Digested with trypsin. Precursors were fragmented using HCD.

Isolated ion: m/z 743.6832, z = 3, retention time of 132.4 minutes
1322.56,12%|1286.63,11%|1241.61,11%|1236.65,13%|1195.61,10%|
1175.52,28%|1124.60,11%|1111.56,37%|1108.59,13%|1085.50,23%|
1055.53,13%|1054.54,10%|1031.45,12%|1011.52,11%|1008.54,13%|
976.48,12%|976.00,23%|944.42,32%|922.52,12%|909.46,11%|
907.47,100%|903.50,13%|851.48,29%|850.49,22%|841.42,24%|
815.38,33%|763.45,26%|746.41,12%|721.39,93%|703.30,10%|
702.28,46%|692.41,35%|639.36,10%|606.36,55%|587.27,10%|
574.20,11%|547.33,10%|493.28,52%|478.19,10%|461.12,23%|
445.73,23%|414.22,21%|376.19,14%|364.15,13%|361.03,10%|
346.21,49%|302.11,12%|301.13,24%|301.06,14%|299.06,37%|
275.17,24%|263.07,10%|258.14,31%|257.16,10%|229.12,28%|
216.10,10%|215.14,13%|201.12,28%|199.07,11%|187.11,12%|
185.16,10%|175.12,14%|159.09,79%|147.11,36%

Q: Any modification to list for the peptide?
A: No, nothing to report.

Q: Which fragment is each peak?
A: y1 +K 147.11 | y2 +Q 275.17 | y3 +A 346.21 | y4 +F 493.28 | y5 +L 606.36 | y6 +D 721.39 | y7 +W 907.47 | y8 +F 1054.54 | y9 +G 1111.56 | b5 587.27 | b6 +D 702.28 | b7 +L 815.38 | b8 +E 944.42 | b9 +S 1031.45 | b11 +SG 1175.52 | b12 +F 1322.56 | y2-H2O 257.16 | y2-NH3 258.14 | y7-NH3 2+ 445.73 | int DL-CO 201.12 | int DL 229.12 | int WD 302.11 | int DLF 376.19 | int DDDD 461.12 | immonium W 159.09

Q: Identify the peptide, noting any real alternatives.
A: LKDDDDLESSGFWDLFAQK, probability 99%

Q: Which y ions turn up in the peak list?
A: y1, y2, y3, y4, y5, y6, y7, y8 and y9.

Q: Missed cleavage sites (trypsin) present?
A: missed=1; after K2.

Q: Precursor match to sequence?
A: Theoretical m/z = 743.6831, thus error = +0.2 ppm.